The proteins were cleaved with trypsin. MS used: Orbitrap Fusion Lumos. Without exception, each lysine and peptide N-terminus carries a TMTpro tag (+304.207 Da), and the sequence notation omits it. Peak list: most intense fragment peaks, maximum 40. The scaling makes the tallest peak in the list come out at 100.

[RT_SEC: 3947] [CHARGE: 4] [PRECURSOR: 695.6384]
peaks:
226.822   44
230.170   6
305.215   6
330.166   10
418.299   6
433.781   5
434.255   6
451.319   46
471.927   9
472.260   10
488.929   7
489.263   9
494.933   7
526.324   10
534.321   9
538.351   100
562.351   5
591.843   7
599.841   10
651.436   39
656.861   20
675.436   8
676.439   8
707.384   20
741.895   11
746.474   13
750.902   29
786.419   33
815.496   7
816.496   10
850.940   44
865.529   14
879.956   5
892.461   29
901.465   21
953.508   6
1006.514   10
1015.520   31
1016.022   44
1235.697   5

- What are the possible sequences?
  EKGQM[Oxidation]NTSAETIDVLSK
How sure: almost certain, 99%

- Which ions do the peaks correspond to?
  y1 451.319; y2 538.351; y3 651.436; y5 865.529; b1 434.255; b2 2+ 433.781; b4 2+ 526.324; b5 2+ 599.841; b6 2+ 656.861; b7 2+ 707.384; b8 2+ 750.902; b9 2+ 786.419; b10 2+ 850.940; b11 2+ 901.465; b13 2+ 1015.520; b8-H2O 2+ 741.895; b11-H2O 2+ 892.461; b13-H2O 2+ 1006.514; internal-TID 330.166; tag ion 305.215; b13 2+ M+1 1016.022

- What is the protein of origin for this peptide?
  Transcription factor CBF/NF-Y/archaeal histone domain-containing protein (Bd0055, Q6MRM1), residues 17 to 33.

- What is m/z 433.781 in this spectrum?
  m/z 433.781 is b2 2+: the first 2 residues (EK), charge 2+.

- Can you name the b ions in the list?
  b1, b2, b4, b5, b6, b7, b8, b9, b10, b11 and b13.